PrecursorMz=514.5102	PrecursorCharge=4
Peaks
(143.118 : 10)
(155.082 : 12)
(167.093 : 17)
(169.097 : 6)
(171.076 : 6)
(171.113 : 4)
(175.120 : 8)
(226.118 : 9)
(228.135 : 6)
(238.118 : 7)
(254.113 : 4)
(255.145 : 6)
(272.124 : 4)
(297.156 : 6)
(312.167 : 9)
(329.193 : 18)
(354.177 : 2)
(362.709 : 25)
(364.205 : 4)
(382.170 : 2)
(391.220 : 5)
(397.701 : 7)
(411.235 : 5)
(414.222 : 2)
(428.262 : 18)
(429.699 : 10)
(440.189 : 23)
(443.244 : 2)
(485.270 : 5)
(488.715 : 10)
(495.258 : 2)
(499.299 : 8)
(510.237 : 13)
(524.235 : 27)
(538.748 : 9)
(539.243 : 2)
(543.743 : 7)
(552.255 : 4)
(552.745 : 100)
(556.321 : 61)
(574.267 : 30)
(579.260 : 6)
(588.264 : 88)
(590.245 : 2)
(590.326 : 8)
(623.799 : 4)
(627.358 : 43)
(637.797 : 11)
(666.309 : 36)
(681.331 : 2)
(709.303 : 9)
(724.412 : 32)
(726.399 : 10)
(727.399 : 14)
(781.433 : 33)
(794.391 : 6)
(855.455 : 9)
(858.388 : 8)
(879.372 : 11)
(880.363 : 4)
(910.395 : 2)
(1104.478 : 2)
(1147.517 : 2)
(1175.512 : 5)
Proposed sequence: no confident match
Measured neutral mass: 2054.012 Da

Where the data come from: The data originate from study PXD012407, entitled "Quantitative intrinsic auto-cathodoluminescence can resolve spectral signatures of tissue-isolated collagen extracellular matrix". Acquisition was done on Q Exactive.